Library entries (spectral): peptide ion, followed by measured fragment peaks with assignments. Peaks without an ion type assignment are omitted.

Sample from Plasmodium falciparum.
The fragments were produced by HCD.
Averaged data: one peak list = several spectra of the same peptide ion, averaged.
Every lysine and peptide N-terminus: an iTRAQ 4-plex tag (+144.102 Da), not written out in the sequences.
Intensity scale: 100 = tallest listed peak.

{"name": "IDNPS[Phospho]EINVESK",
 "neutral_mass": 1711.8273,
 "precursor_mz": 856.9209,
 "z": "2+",
 "data": [[145.106,42,"whole tag"],[230.200,13,"a1"],[258.191,27,"b1"],[291.212,62,"y1"],[373.219,75,"b2"],[378.245,100,"y2"],[379.253,10,"y2 M+1"],[459.264,22,"a3"],[470.236,10,"b3-NH3"],[487.260,93,"b3"],[507.289,52,"y3"],[605.283,10,"y9-NH3²⁺"],[606.356,34,"y4"],[653.336,13,"b5-H3PO4"],[720.398,49,"y5"],[782.367,24,"b6-H3PO4"],[807.924,88,"precursor-H3PO4²⁺"],[833.469,23,"y6"],[962.533,22,"y7"],[1009.509,10,"b8-H3PO4"],[1031.551,25,"y8-H3PO4"],[1032.540,17,"y8-H3PO4 M+1"],[1128.593,81,"y9-H3PO4"]]}
How sure: secure

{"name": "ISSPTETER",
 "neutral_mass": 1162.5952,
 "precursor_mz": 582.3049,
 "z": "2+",
 "data": [[145.109,41,"whole tag"],[158.093,5,"y1-NH3"],[175.119,31,"y1"],[203.103,3,"TE-CO internal"],[230.199,13,"a1"],[231.098,4,"TE internal"],[258.194,13,"b1"],[287.135,3,"y2-NH3"],[304.162,3,"y2"],[345.226,4,"b2"],[388.183,3,"y3-NH3"],[404.264,4,"a3"],[405.210,13,"y3"],[414.248,8,"b3-H2O"],[432.259,10,"b3"],[573.300,8,"precursor-H2O²⁺"],[612.349,3,"b5-H2O"],[630.361,3,"b5"],[635.299,4,"y5"],[715.326,4,"y6-NH3"],[732.354,33,"y6"],[759.406,5,"b6"],[819.385,19,"y7"],[842.440,3,"b7-H2O"],[888.406,5,"y8-H2O"],[906.418,100,"y8"],[989.487,3,"b8"]]}
How sure: secure

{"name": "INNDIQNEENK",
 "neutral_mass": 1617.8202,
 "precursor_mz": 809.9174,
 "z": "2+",
 "data": [[101.071,17,"imm Q"],[102.055,12,"imm E"],[145.108,49,"whole tag"],[230.198,10,"a1"],[258.193,12,"b1"],[291.216,100,"y1"],[388.233,10,"y2-NH3"],[405.260,54,"y2"],[486.282,11,"b3"],[534.304,12,"y3"],[601.310,52,"b4"],[714.397,15,"b5"],[777.384,14,"y5"],[800.915,9,"precursor-H2O²⁺"],[801.409,17,"precursor-NH3²⁺"],[888.425,10,"y6-NH3"],[905.454,11,"y6"],[1018.541,10,"y7"],[1361.638,9,"y10"]]}
How sure: secure

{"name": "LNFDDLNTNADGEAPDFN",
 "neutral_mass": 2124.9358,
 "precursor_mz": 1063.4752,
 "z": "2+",
 "data": [[102.055,6,"imm E"],[133.061,19,"y1"],[141.102,6,"AP-CO internal"],[145.108,14,"whole tag"],[169.097,6,"AP internal"],[185.092,21,"PD-CO internal"],[187.071,5,"AD internal"],[200.140,5,"LN-CO internal"],[213.087,100,"PD internal"],[216.098,8,"NT internal"],[228.135,8,"LN internal"],[230.198,5,"a1"],[244.093,9,"ADG internal"],[258.193,10,"b1"],[263.103,22,"y2-NH3"],[280.129,37,"y2"],[284.124,17,"APD internal"],[302.098,5,"DGE internal"],[360.156,35,"PDF internal"],[372.237,14,"b2"],[373.135,4,"ADGE internal"],[395.156,5,"y3"],[431.193,6,"APDF internal"],[474.199,8,"y4-H2O"],[475.182,24,"y4-NH3"],[491.310,13,"a3"],[492.209,64,"y4"],[519.305,17,"b3"],[546.219,5,"y5-NH3"],[563.247,16,"y5"],[634.333,41,"b4"],[834.450,6,"a6"],[862.444,30,"b6"],[976.488,24,"b7"],[1059.525,5,"b8-H2O"],[1077.535,6,"b8"],[1191.577,7,"b9"],[1262.615,5,"b10"]]}
How sure: secure